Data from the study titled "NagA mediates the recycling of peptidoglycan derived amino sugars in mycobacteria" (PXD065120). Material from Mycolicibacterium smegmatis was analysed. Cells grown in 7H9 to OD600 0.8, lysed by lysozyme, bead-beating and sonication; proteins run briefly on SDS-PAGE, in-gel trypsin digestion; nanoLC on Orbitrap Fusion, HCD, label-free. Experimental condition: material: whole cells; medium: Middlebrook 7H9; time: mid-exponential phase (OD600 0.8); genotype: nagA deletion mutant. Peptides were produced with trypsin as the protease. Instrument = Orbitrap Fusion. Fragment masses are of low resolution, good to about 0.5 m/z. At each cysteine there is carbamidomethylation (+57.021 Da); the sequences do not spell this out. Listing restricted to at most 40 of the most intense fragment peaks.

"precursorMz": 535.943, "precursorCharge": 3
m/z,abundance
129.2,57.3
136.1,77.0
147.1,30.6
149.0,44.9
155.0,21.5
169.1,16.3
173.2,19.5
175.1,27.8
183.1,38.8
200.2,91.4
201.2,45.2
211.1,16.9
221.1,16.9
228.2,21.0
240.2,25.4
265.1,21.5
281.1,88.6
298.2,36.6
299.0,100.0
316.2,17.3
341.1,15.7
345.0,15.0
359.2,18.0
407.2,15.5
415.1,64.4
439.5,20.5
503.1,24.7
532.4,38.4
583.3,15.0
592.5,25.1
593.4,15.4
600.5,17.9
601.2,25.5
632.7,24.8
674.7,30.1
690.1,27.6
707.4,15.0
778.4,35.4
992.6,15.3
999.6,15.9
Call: NLDSLADDQKVM[+15.9949]LK (99%)
Elemental formula: C67H116N18O25S
Bond coverage: 7 of 13
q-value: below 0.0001
From protein: Fructose-bisphosphate aldolase class 1 (MSMEG_3507, A0QY23)
Observed mass: 1604.807 Da
Fragment ions:
147.1	y1
407.2	y3
439.5	y7++
992.6	y8
532.4	y9++
632.7	y11++
690.1	y12++
228.2	b2
600.5	b11++
129.2	y1-H2O
211.1	b2-NH3
200.2	a2